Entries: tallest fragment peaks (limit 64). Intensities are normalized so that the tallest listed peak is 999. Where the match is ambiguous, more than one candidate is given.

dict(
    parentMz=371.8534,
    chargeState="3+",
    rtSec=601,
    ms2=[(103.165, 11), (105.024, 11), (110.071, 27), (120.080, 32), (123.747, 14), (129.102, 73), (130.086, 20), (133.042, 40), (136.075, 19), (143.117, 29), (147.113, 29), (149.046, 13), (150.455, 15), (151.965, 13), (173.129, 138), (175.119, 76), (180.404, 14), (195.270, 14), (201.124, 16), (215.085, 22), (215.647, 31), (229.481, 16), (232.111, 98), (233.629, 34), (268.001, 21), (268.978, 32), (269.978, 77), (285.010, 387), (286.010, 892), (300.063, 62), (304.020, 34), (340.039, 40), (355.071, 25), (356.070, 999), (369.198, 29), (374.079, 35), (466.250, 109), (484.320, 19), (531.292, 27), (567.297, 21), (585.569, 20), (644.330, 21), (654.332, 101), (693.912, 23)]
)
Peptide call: SLC(+57.02)VSTPGHR (probable)
Elemental formula: C45H76N16O15S | Calculated monoisotopic mass: 1112.5397 Da | Precursor mass error: -1.2 ppm | Share of listed intensity explained: 16% | Bonds covered: 6 of 9 | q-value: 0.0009 | Precursor neutral mass: 1112.538 Da
Assignments: {"imm(H)": 110.071, "imm(C(cam))": 133.042, "a2": 173.129, "y1": 175.119, "b2": 201.124, "y4++": 233.629, "y3": 369.198, "y4": 466.250, "y5": 567.297, "y6": 654.332}

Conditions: Sampled organism(s): Homo sapiens. Digestion: trypsin. Acquisition: HCD on Q Exactive Plus.